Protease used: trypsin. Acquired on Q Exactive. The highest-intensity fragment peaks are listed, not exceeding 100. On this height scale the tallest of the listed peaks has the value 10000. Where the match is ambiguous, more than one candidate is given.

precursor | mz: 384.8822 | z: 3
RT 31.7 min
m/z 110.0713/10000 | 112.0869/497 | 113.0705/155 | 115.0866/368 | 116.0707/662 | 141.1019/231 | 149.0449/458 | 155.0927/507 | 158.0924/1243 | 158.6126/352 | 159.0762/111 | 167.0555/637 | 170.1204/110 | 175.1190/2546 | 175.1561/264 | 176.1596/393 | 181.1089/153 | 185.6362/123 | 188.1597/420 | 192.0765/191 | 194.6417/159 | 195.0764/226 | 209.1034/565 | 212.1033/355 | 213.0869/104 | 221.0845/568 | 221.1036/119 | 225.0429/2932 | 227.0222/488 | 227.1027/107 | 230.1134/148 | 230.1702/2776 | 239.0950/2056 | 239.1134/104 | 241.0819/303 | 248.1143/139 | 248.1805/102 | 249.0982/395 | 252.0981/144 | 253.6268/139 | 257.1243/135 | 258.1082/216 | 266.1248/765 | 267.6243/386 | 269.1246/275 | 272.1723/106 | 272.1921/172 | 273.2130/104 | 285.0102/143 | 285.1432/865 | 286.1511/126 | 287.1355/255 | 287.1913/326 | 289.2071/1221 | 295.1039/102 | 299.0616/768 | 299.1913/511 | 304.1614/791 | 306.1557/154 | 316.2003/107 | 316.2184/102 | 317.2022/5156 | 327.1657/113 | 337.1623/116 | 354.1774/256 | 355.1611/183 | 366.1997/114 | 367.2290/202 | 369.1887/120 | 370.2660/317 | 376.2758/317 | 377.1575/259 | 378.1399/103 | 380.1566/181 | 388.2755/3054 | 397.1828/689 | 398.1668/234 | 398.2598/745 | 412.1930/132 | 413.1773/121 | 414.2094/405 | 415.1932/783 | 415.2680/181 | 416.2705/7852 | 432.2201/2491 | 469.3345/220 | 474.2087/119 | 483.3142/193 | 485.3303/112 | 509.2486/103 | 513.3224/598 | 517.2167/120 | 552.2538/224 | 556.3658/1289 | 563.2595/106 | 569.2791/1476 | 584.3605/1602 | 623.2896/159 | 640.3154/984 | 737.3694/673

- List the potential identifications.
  {"[TMT6plex]-SVPAHQER": "99%"}

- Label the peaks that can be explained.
  175.1190 y1, 304.1614 y2, 432.2201 y3, 569.2791 y4, 285.1432 y4++, 640.3154 y5, 737.3694 y6, 369.1887 y6++, 317.2022 b1, 416.2705 b2, 513.3224 b3, 584.3605 b4, 158.0924 y1-NH3, 286.1511 y2-H2O, 287.1355 y2-NH3, 414.2094 y3-H2O, 415.1932 y3-NH3, 552.2538 y4-NH3, 623.2896 y5-NH3, 398.2598 b2-H2O, 289.2071 a1, 388.2755 a2, 485.3303 a3, 556.3658 a4, 181.1089 int(AH-CO), 209.1034 int(AH), 230.1134 int(QE-CO), 258.1082 int(QE), 266.1248 int(HQ), 306.1557 int(PAH), 337.1623 int(AHQ), 563.2595 int(PAHQE), 110.0713 immonium H, 112.0869 immonium R-NH3, 230.1702 tag ion

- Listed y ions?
  y1, y2, y3, y4, y5 and y6.

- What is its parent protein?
  Holocytochrome c-type synthase (HCCS, P53701), residues 52 to 59.

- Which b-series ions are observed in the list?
  b1, b2, b3 and b4.